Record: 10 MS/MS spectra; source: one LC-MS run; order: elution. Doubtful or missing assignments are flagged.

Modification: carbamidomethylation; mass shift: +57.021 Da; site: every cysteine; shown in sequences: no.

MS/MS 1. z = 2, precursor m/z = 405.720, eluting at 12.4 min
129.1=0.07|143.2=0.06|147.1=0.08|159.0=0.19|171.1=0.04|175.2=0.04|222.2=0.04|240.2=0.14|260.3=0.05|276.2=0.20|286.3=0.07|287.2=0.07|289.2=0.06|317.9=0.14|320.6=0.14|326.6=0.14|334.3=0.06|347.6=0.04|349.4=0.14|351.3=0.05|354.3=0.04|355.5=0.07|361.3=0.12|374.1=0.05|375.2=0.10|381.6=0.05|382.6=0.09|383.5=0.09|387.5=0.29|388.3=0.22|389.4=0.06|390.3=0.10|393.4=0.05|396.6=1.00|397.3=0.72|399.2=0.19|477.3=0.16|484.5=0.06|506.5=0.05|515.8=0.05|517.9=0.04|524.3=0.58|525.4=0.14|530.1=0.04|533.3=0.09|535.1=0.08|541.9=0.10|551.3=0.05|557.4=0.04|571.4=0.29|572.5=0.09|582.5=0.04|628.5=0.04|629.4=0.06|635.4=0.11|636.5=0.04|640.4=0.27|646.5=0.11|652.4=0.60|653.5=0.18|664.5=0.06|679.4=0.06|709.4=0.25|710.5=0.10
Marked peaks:
147.1 y1 +K
260.3 y2 +I
361.3 y3 +T
524.3 y4 +Y
652.4 y5 +Q
709.4 y6 +G
159.0 b2 +TG
551.3 b5 +QYT
664.5 b6 +I
129.1 y1-H2O
635.4 y5-NH3
533.3 b5-H2O
396.6 precursor-H2O^2
525.4 y4 iso1
636.5 y5-NH3 iso1
653.5 y5 iso1
710.5 y6 iso1
Shortlist:
1. TGQYTIK 98%
Monoisotopic mass: 809.4283 Da
Bonds covered: 6 of 6
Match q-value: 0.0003

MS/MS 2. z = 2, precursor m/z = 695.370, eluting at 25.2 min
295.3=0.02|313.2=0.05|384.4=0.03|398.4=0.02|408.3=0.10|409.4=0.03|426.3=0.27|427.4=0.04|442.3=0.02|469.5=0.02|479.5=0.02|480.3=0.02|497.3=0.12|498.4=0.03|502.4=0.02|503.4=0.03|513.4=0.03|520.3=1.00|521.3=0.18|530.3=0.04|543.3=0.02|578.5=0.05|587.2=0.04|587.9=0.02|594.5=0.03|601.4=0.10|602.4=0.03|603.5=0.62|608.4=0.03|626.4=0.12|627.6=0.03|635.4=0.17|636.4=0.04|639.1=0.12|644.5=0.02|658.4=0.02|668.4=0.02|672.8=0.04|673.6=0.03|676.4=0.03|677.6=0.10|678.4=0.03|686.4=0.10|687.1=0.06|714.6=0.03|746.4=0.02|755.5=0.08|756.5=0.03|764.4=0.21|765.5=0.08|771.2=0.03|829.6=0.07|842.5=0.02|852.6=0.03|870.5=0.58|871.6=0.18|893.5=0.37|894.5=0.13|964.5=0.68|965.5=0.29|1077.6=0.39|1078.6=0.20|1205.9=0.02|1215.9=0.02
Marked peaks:
520.3 y4
635.4 y5 +D
764.4 y6 +E
893.5 y7 +E
964.5 y8 +A
1077.6 y9 +L
603.5 y10^2 +K
639.1 y11^2 +A
313.2 b3 +LAK
426.3 b4 +L
497.3 b5 +A
626.4 b6 +E
755.5 b7 +E
870.5 b8 +D
502.4 y4-H2O
503.4 y4-NH3
746.4 y6-H2O
295.3 b3-H2O
408.3 b4-H2O
479.5 b5-H2O
480.3 b5-NH3
852.6 b8-H2O
398.4 a4
842.5 a8
686.4 precursor-H2O^2
427.4 b4 iso1
498.4 b5 iso1
521.3 y4 iso1
627.6 b6 iso1
636.4 y5 iso1
756.5 b7 iso1
765.5 y6 iso1
871.6 b8 iso1
894.5 y7 iso1
965.5 y8 iso1
1078.6 y9 iso1
Shortlist:
1. LAKLAEEDPTFR 99%
Monoisotopic mass: 1388.7300 Da
Bonds covered: 8 of 11
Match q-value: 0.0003
From protein: Elongation factor G (fusA, P80868)

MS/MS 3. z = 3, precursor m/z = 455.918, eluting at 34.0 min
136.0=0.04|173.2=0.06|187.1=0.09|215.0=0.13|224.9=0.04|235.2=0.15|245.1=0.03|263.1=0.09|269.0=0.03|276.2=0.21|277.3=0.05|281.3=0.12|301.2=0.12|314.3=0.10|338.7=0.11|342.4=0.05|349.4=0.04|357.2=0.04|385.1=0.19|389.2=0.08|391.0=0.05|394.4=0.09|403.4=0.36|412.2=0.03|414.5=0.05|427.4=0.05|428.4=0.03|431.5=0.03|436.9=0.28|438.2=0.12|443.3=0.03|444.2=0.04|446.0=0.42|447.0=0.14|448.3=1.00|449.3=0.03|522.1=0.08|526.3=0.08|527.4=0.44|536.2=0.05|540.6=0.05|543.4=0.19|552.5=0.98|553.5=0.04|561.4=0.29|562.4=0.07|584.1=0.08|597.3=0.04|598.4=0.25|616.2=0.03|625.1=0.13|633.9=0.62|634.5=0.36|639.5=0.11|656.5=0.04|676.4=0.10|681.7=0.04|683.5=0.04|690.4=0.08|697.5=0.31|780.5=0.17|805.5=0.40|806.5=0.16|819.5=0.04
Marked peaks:
173.2 y2 +PG
301.2 y3 +K
448.3 y4 +F
690.4 y6 +EI
552.5 y10^2
633.9 y11^2 +Y
263.1 b2 +VY
676.4 b6
338.7 b6^2
597.3 b10^2
245.1 b2-H2O
235.2 a2
281.3 b5^2 or y5^2
394.4 b7-H2O^2 or y7-H2O^2
403.4 y7^2 or b7^2
561.4 y5 or b5
805.5 y7 or b7
449.3 y4 iso1
Shortlist:
1. VYKAVDEIFKPG 99%
Monoisotopic mass: 1364.7340 Da
Bonds covered: 6 of 11
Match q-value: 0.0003
From protein: Phosphoribosylamine--glycine ligase (purD, P12039)

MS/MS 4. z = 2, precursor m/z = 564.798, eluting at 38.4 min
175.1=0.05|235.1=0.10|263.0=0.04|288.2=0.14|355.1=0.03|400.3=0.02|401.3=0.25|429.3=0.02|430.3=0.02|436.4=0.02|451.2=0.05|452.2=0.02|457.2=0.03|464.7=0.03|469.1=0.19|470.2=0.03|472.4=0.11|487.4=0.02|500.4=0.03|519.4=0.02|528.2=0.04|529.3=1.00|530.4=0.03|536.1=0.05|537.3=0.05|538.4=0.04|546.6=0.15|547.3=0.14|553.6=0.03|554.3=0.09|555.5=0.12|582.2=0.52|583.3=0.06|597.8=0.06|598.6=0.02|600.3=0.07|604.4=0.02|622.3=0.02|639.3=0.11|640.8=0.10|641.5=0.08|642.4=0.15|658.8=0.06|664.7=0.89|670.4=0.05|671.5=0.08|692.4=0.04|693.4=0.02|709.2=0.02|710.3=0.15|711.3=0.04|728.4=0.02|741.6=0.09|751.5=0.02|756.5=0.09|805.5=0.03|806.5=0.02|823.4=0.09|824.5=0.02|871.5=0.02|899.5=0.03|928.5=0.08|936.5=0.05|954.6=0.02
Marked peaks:
175.1 y1 +R
288.2 y2 +L
401.3 y3 +L
472.4 y4 +A
529.3 y5 +G
642.4 y6 +I
756.5 y7 +N
871.5 y8 +D
928.5 y9 +G
600.3 b6
728.4 b8 +GA
954.6 b10 +LL
355.1 b4-H2O
469.1 b5-H2O
582.2 b6-H2O
639.3 b7-H2O
710.3 b8-H2O
823.4 b9-H2O
936.5 b10-H2O
530.4 y5 iso1
Shortlist:
1. EAGDNIGALLR 99%
Monoisotopic mass: 1127.5935 Da
Bonds covered: 9 of 10
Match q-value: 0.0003
From protein: Elongation factor Tu (tuf, P33166)

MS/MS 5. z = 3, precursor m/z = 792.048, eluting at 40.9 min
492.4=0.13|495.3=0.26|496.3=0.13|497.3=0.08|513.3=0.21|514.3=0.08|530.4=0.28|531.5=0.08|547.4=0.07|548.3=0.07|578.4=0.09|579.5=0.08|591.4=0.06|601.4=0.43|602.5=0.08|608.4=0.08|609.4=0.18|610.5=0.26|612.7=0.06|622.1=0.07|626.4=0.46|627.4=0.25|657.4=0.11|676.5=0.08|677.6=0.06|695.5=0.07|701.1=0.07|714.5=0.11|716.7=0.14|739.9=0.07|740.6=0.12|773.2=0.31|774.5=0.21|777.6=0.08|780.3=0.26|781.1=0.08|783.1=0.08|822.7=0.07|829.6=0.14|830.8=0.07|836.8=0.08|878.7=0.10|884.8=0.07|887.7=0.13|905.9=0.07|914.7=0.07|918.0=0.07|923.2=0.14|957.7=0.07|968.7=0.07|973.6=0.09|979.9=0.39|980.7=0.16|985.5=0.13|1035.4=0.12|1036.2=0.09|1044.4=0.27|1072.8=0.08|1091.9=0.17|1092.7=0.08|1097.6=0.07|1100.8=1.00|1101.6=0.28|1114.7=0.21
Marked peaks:
530.4 y4
601.4 y5 +A
714.5 y6 +I
829.6 y7 +D
1072.8 y9 +DQ
695.5 y12^2 +EST
657.4 b6
985.5 b9 +NTL
773.2 b14^2
887.7 b16^2 +DI
923.2 b17^2 +A
979.9 b18^2 +N
1044.4 b19^2 +Q
1100.8 b20^2 +I
1114.7 b10 or y20-H2O^2
531.5 y4 iso1
602.5 y5 iso1
Shortlist:
1. QLDQTANTLESTDQDIANQIR 90%
Monoisotopic mass: 2373.1408 Da
Bonds covered: 10 of 20
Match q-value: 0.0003
From protein: Protein YukE (yukE, C0SP85)

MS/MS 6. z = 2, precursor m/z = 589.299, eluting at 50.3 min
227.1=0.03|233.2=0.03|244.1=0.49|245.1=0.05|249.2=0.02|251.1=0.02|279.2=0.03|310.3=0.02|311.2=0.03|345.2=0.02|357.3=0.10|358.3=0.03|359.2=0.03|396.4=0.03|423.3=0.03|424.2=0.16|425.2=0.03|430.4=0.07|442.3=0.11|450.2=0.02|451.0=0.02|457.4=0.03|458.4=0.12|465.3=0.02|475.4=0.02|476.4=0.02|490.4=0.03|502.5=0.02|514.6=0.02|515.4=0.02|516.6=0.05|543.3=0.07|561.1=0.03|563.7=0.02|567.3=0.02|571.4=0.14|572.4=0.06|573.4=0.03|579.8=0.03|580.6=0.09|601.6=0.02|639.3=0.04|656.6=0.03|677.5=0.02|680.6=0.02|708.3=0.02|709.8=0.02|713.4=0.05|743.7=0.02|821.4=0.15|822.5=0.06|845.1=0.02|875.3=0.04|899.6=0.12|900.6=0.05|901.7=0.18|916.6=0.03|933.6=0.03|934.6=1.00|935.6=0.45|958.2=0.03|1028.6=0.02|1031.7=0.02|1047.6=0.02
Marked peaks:
244.1 y2 +PQ
357.3 y3 +L
713.4 y6 +KDI
899.6 y7 +W
279.2 b2 +YD
465.3 b3 +W
708.3 b5 +KD
821.4 b6 +I
934.6 b7 +L
1031.7 b8 +P
227.1 y2-NH3
567.3 y5-H2O
251.1 a2
580.6 precursor-H2O^2
358.3 y3 iso1
822.5 b6 iso1
900.6 y7 iso1
935.6 b7 iso1
Shortlist:
1. YDWKDILPQ 99%
Monoisotopic mass: 1176.5815 Da
Bonds covered: 6 of 8
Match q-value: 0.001
From protein: Uncharacterized protein YpgR (ypgR, P54169)

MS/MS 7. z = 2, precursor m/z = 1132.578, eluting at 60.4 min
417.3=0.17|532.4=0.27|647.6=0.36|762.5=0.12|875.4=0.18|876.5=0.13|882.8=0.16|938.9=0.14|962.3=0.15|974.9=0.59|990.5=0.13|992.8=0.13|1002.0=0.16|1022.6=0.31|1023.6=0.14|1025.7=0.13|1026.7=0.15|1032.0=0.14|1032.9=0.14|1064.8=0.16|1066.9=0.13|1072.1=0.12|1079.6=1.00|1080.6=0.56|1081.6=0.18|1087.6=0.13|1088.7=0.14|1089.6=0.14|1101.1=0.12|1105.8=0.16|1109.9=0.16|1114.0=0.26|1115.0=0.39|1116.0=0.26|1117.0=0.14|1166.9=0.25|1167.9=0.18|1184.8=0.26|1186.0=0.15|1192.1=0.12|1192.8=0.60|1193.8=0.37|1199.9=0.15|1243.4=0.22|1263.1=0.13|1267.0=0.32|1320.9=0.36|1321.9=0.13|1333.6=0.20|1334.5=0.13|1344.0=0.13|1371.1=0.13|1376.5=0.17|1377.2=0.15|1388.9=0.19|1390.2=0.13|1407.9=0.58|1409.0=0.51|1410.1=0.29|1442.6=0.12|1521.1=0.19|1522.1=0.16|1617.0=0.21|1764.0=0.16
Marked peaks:
417.3 y3 +IER
532.4 y4 +D
647.6 y5 +D
762.5 y6 +D
1022.6 y8 +FL
1079.6 y9 +G
1192.8 y10 +L
1320.9 y11 +K
1407.9 y12 +S
1521.1 y13 +L
1764.0 y15 +NE
882.8 y15^2
974.9 y17^2 +AI
1088.7 y19^2 +LD
1184.8 b11
1388.9 b13 +GF
1617.0 b15 +LD
1166.9 b11-H2O
1023.6 y8 iso1
1080.6 y9 iso1
1167.9 b11-H2O iso1
1186.0 b11 iso1
1193.8 y10 iso1
1321.9 y11 iso1
1409.0 y12 iso1
1522.1 y13 iso1
Shortlist:
1. SLDAINELSKLGFLDDDIER at M+1 99%
Monoisotopic mass: 2262.1380 Da
Bonds covered: 14 of 19
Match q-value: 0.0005
From protein: Uncharacterized protein YqaP (yqaP, P45913)

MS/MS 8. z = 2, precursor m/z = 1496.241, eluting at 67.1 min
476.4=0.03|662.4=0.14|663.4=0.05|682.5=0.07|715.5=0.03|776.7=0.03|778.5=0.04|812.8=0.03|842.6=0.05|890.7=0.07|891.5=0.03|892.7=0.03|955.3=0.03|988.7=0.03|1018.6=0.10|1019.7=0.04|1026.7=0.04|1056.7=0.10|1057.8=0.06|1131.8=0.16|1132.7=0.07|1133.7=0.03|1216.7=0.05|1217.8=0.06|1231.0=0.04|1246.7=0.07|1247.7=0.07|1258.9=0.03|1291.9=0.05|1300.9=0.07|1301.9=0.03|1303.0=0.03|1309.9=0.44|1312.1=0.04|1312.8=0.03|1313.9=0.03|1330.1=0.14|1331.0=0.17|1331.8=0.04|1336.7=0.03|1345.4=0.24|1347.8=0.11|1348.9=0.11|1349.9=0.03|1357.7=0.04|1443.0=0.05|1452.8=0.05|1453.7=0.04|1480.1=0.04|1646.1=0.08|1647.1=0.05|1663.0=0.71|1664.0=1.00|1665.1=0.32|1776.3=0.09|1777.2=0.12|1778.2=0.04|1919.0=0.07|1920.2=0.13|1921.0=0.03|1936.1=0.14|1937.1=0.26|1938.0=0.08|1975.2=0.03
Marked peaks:
476.4 y4
662.4 y6 +GE
890.7 y8 +ID
1018.6 y9 +Q
1131.8 y10 +I
1246.7 y11 +D
1347.8 y12 +T
1663.0 y15 +PAF
1936.1 y17 +CI
715.5 b8
1056.7 b11 +DLI
1216.7 b12 +C
1919.0 y17-NH3
1312.8 b13-NH3
663.4 y6 iso1
891.5 y8 iso1
1019.7 y9 iso1
1057.8 b11 iso1
1132.7 y10 iso1
1313.9 b13-NH3 iso1
1348.9 y12 iso1
Shortlist:
1. GFVAPSGVDLICIPAFTDIQIDGEERTA 90%
Monoisotopic mass: 2990.4695 Da
Bonds covered: 11 of 27
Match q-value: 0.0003
From protein: Stage V sporulation protein S (spoVS, P45693)

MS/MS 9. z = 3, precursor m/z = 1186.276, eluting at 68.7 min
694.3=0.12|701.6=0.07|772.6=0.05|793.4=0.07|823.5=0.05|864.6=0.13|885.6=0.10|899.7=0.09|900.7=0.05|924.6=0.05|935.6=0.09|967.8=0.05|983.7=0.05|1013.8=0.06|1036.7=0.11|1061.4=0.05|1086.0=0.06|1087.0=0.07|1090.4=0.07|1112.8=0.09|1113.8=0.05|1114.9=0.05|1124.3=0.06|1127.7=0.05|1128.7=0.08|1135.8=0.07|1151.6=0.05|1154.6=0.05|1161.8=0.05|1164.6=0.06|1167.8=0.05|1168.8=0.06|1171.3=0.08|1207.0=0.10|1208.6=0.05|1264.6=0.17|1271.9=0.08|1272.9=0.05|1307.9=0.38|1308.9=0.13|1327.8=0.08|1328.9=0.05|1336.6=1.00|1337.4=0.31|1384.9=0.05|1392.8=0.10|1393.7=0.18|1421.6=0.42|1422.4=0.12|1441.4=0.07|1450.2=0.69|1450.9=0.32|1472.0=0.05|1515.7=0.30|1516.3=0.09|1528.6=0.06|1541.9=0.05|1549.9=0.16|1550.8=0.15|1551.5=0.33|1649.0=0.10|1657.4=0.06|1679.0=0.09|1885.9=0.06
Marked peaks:
1112.8 y10
1086.0 y20^2
1135.8 y21^2 +V
1171.3 y22^2 +A
1207.0 y23^2 +A
1264.6 y24^2 +D
1307.9 y25^2 +S
1336.6 y26^2 +G
1392.8 y27^2 +L
1421.6 y28^2 +G
1450.2 y29^2 +G
1515.7 y30^2 +M
885.6 b10
793.4 b18^2
1541.9 y31-H2O^2
983.7 b22-H2O^2
1113.8 y10 iso1
Shortlist:
1. ADIGVAMGGLGSDAAVEAADIVLMTDQPSKIAEAIR at M+1 75%
2. ADIGVAMGGLGSDAAVEAADIVLMTDQ(deam)PSKIAEAIR 10%
Either deamidation, or the instrument picked a heavier isotope.
From protein: Cadmium, zinc and cobalt-transporting ATPase (cadA, O32219)

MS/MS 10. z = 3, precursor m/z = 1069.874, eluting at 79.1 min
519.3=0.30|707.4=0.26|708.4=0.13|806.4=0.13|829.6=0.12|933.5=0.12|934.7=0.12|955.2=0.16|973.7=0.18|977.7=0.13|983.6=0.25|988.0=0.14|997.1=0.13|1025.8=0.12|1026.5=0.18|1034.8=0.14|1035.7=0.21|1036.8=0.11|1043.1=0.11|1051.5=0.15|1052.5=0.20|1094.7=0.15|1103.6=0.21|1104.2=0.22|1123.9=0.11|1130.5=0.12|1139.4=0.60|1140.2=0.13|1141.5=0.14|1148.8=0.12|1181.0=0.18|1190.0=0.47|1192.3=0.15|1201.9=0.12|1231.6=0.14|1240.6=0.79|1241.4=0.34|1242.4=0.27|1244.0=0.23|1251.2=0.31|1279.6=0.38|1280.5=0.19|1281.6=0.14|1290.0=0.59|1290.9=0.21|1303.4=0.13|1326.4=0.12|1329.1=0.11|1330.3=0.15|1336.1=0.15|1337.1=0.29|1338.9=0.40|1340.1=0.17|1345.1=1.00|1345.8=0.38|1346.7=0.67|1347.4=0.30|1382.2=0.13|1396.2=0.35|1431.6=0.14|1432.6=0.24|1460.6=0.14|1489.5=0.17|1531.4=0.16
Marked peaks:
519.3 y4
707.4 y6 +GM
806.4 y7 +V
1035.7 y9 +TQ
1148.8 y10 +L
1104.2 y19^2
1139.4 y20^2 +A
1190.0 y21^2 +T
1240.6 y22^2 +T
1290.0 y23^2 +V
1346.7 y24^2 +I
1396.2 y25^2 +V
829.6 b8
1201.9 b22^2
1251.2 b23^2 +V
1279.6 b24^2 +G
1345.1 b25^2 +M
1531.4 b28^2 +PFQ
1130.5 y10-H2O or y20-H2O^2
708.4 y6 iso1
1036.8 y9 iso1
Shortlist:
1. GMDIVIVTTAN(deam)TDEEARELLTQVGMPFQK 80%
2. other 20%

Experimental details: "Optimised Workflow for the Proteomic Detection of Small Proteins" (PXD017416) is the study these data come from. Derived from Bacillus subtilis subsp. subtilis str. 168. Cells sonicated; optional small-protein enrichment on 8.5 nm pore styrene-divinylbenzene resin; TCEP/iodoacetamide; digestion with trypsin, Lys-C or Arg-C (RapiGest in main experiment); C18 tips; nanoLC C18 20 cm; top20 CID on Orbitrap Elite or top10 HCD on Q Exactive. Sample details: strain: 168 trp+; material: cells (intracellular proteins); extract: Arg-C digest; method: LTQ Orbitrap Elite, CID. The protease here was trypsin. Peptides were fragmented with CID. MS2 resolution: low (0.5 m/z tolerance).